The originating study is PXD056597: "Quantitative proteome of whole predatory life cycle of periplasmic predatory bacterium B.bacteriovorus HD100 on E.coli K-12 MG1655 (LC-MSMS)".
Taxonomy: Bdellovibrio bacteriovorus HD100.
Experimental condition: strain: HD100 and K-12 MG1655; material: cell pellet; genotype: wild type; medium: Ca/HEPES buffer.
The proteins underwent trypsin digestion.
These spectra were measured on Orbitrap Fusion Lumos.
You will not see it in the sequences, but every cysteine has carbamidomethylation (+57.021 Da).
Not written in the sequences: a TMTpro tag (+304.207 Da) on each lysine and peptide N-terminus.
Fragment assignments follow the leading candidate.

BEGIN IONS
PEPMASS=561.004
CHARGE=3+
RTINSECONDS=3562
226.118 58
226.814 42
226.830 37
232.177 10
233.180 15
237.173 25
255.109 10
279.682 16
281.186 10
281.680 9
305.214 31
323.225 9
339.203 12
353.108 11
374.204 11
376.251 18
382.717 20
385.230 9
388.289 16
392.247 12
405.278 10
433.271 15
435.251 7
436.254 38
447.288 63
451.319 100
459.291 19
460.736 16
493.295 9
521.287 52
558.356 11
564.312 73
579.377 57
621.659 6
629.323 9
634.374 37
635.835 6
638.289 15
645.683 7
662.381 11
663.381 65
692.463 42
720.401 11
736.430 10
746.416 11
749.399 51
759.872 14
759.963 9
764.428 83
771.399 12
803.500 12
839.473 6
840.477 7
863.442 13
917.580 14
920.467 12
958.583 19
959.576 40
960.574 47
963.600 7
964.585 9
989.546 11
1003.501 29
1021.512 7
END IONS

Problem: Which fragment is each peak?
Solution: {"y2-NH3^2": 281.680, "whole tag": 305.214, "int(PQI)": 339.203, "b1": 436.254, "y1": 451.319, "y5^2": 459.291, "b2": 564.312, "y2": 579.377, "b3": 663.381, "y3": 692.463, "a4": 736.430, "b4-H2O": 746.416, "b4": 764.428, "y4-NH3": 803.500, "y5": 917.580, "b6": 989.546}

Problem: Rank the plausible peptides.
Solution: MQVTPQIQK (99%)

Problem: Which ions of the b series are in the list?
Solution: b1, b2, b3, b4 and b6.

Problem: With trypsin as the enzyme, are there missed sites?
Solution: Zero missed sites.